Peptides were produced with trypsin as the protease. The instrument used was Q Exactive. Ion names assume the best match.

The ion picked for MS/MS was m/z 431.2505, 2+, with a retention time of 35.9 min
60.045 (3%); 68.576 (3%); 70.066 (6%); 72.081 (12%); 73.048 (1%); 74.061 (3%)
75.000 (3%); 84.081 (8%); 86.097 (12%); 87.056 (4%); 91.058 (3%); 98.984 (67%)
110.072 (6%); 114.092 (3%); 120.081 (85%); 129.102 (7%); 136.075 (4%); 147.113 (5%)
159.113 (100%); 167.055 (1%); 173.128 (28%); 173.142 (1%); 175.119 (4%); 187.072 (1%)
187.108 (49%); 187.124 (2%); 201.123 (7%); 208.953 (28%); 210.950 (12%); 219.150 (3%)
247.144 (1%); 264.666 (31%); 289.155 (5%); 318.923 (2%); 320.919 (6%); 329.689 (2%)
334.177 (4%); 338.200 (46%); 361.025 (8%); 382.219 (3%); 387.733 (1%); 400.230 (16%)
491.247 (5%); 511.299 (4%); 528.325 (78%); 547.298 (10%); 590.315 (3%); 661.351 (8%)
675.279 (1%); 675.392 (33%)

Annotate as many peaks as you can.
a2+ 159.113 | imm F 120.081 | y4+ 528.325 | b2+ 187.108 | y5++ 338.200 | y5+ 675.392 | y4++ 264.666 | imm V 72.081 | imm K-NH3 84.081 | y1-H2O+ 129.102 | imm P 70.066 | y1+ 147.113 | y4-NH3+ 511.299 | b3+ 334.177 | PQR internal 382.219 | a1+ 60.045 | VF-CO internal 219.150 | y5-NH3++ 329.689 | y6++ 387.733 | VF internal 247.144

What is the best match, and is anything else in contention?
SVFPQRK
How sure: 0.85
Also possible: none found

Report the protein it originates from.
Large ribosomal subunit protein uL29 (RpL35-RA, C6SV02), residues 119 to 125 (shared; other genes: 1).

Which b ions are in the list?
b2 and b3.